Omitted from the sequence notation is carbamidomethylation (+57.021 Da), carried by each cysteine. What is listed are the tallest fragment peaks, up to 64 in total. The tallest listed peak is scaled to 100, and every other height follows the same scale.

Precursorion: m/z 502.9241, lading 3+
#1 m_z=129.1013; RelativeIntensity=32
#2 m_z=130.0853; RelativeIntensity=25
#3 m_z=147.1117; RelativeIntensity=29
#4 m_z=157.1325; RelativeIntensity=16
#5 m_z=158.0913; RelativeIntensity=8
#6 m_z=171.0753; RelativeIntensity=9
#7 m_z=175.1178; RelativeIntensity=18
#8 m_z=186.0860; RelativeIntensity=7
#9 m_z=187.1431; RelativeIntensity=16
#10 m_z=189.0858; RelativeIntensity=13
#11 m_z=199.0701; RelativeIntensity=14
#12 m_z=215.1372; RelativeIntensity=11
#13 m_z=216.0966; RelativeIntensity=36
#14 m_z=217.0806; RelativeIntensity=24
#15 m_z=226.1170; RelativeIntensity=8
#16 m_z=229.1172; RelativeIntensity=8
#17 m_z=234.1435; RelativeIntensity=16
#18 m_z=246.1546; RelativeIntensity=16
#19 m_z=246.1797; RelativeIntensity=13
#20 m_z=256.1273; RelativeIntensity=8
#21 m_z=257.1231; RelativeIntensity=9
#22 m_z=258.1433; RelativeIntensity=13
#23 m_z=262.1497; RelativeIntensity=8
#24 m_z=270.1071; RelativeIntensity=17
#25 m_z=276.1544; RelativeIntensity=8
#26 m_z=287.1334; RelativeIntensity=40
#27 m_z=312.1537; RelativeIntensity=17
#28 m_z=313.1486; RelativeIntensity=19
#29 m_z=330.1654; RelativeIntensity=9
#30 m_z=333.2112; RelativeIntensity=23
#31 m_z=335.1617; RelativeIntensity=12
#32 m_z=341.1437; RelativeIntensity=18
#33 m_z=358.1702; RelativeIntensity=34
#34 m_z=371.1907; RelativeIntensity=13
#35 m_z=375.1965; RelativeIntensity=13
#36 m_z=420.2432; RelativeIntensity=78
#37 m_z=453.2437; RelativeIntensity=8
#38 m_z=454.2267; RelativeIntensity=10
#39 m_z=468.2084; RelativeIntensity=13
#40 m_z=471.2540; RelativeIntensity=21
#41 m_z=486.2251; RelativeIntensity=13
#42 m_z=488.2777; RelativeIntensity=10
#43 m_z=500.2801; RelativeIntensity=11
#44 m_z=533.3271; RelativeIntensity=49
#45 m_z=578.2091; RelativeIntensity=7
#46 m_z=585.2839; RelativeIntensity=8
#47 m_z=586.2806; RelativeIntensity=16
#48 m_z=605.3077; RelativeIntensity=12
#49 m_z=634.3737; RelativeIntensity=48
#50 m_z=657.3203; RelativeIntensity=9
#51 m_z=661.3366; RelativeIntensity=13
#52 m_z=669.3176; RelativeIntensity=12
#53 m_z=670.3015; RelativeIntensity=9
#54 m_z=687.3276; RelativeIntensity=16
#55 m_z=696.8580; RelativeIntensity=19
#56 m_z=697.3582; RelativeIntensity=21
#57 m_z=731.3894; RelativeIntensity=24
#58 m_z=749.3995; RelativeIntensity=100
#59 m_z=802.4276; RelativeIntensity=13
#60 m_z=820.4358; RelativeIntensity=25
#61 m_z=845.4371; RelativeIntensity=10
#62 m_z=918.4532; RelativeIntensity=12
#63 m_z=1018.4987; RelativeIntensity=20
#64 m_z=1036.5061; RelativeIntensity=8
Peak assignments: 147.1117 (y1 +K), 246.1797 (y2 +V), 333.2112 (y3 +S), 420.2432 (y4 +S), 533.3271 (y5 +I), 634.3737 (y6 +T), 749.3995 (y7 +N[Deamidated]), 820.4358 (y8 +A), 1036.5061 (y10 +DT), 216.0966 (b2 +TN), 287.1334 (b3 +A), 358.1702 (b4 +A), 471.2540 (b5 +L), 586.2806 (b6 +D), 687.3276 (b7 +T), 129.1013 (y1-H2O), 130.0853 (y1-NH3), 731.3894 (y7-H2O), 802.4276 (y8-H2O), 1018.4987 (y10-H2O), 199.0701 (b2-NH3), 270.1071 (b3-NH3), 341.1437 (b4-NH3), 453.2437 (b5-H2O), 454.2267 (b5-NH3), 669.3176 (b7-H2O), 670.3015 (b7-NH3), 158.0913 (NA-CO internal), 186.0860 (NA internal), 187.1431 (TI-CO internal), 189.0858 (DT-CO internal), 215.1372 (TI internal), 217.0806 (DT internal), 229.1172 (LD internal), 257.1231 (NAA internal), 312.1537 (LDT-H2O internal), 330.1654 (LDT internal), 371.1907 (AALD internal)
Best hit: TNAALDTAN[Deamidated]TISSVK, probability 0.99
Calculated monoisotopic mass: 1505.7573 Da
Error: -4.5 ppm
Intensity explained: 73%
Bond coverage: 13 of 14
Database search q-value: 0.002

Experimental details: Peptides were produced with trypsin as the protease. Fragmentation: HCD; instrument: Orbitrap Fusion Lumos.